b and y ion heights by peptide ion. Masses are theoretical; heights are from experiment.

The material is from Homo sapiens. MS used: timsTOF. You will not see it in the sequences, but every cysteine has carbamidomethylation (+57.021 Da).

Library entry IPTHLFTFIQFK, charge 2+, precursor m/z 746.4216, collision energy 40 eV
211.144	49	b2
294.181	68	y2
422.240	35	y3
449.251	90	b4
535.324	22	y4
562.335	48	b5
682.392	38	y5
709.403	62	b6
783.440	100	y6
810.451	22	b7
930.508	33	y7
957.519	33	b8
1043.592	25	y8
1070.603	35	b9
1180.651	38	y9
1198.662	52	b10
1281.699	30	y10
1378.752	28	y11

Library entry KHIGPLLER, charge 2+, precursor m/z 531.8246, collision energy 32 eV
266.161	26	b2
304.162	21	y2
379.245	19	b3
417.246	12	y3
436.267	17	b4
530.330	7	y4
533.319	15	b5
627.382	16	y5
646.404	7	b6
684.404	100	y6
797.488	6	y7
888.530	8	b8
934.547	8	y8

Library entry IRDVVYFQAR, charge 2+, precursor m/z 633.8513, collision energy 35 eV
583.356	99	b5
684.346	100	y5
746.420	78	b6
783.415	57	y6
882.483	82	y7
893.488	47	b7
997.510	82	y8
1021.547	41	b8

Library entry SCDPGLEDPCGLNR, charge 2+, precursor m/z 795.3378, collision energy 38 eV
248.070	16	b2
289.162	13	y2
363.097	32	b3
402.246	9	y3
459.267	16	y4
460.150	24	b4
517.171	18	b5
619.298	25	y5
630.255	33	b6
716.351	100	y6
759.298	25	b7
831.378	39	y7
874.325	26	b8
960.420	40	y8
971.378	2	b9
1073.504	10	y9
1130.526	17	y10
1227.579	25	y11
1301.514	10	b12
1342.606	12	y12
1415.557	10	b13